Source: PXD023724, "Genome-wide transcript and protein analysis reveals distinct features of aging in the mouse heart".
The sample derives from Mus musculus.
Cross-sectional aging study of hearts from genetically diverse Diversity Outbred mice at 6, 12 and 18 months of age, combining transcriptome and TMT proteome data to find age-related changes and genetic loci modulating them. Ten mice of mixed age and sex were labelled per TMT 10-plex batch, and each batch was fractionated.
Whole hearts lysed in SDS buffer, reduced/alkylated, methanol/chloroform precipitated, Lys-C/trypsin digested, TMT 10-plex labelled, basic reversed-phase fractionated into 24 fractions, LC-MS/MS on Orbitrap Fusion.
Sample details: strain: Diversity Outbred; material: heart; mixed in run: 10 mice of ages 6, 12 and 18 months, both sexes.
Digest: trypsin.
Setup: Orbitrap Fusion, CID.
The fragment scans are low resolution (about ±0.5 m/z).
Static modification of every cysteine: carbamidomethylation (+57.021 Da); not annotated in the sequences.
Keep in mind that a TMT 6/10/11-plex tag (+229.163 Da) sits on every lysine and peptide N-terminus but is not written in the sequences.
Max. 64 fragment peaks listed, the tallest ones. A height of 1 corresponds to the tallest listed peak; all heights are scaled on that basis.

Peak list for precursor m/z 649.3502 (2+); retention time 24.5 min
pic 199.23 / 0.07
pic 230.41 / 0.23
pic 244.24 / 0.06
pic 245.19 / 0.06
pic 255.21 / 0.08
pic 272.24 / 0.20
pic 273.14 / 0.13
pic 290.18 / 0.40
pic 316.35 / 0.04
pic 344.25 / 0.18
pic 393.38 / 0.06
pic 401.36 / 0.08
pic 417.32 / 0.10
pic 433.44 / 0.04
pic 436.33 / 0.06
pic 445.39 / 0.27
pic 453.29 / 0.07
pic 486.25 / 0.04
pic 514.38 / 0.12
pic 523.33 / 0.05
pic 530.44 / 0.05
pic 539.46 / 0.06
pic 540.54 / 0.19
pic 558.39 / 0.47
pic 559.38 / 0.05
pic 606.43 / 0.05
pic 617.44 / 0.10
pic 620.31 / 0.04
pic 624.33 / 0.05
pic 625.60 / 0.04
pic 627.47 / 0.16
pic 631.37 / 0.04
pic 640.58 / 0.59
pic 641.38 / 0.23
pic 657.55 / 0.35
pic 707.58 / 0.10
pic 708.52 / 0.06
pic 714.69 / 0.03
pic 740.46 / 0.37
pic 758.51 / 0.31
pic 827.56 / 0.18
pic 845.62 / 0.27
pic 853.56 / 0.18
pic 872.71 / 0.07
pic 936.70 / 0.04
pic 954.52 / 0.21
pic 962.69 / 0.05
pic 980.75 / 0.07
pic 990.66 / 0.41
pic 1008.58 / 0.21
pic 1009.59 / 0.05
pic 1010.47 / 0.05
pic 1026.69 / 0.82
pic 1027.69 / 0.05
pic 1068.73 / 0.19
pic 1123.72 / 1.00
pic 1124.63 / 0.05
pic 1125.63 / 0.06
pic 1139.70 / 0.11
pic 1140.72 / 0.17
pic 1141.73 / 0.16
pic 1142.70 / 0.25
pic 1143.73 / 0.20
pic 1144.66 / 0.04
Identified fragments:
y2 +N[Deamidated]R	290.18
y3 +Y	453.29
y5 +TS	641.38
y6 +V	740.46
y7 +I	853.56
y8 +T	954.52
b1 +N	344.25
b2 +T	445.39
b3 +I	558.39
b4 +V	657.55
b5 +T	758.51
b6 +S	845.62
b7 +Y	1008.58
b8 +N[Deamidated]	1123.72
y2-18	272.24
y3-17	436.33
y4-17	523.33
y5-17	624.33
y8-18	936.70
b6-18	827.56
b7-18	990.66
a1	316.35
a2	417.32
a3	530.44
a7	980.75
p-18^2	640.58
b3+i	559.38
b7+i	1009.59
b8+i	1124.63
Likeliest peptide: NTIVTSYN[Deamidated]R
Match probability: 0.99
Lower-ranked matches: -
Monoisotopic mass: 1296.6877 Da
Intensity explained: 61%
Cleavages seen: 8 of 8
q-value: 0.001